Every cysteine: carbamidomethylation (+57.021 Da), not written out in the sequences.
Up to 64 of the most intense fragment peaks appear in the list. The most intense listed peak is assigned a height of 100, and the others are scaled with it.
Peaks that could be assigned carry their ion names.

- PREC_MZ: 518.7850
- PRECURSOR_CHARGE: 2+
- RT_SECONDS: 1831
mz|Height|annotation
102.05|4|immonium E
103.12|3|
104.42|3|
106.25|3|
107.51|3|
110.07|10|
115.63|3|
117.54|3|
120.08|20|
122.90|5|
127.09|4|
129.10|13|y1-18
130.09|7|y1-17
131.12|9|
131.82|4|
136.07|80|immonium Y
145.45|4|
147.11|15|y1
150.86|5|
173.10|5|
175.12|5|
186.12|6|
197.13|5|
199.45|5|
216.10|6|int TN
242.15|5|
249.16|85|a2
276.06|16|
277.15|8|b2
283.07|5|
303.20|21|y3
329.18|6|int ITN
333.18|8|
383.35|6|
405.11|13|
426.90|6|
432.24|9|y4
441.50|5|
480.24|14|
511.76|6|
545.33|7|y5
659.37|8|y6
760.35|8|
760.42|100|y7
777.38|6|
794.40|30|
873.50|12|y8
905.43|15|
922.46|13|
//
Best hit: YITNIEGVK (very strong, 99%)
Modifications: none
Monoisotopic mass: 1035.5601 Da
Precursor error: -4.4 ppm
Bond coverage: 7 of 8
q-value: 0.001
Source protein: Peptidase family M16 domain protein (Fjoh_2253, A5FHP1)
Location: 31-39
Species: Flavobacterium johnsoniae
Precursor neutral mass: 1035.555 Da
Stretches of unproven order: G7-V8
Apparently also in the isolation window: IQNSLFGEK, 2+, precursor 518.28. Ions: b2 242.15, y3 333.18, y4 480.24, y7 794.40, y8 922.46

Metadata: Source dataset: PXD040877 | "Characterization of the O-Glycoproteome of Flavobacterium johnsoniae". This sample is of Flavobacterium johnsoniae UW101 origin. Sample details: strain: UW101; extract: SDS-PAGE gel bands, trypsin digest. Digestion of the proteins employed trypsin. Measurements were performed with Orbitrap Fusion Lumos as the instrument.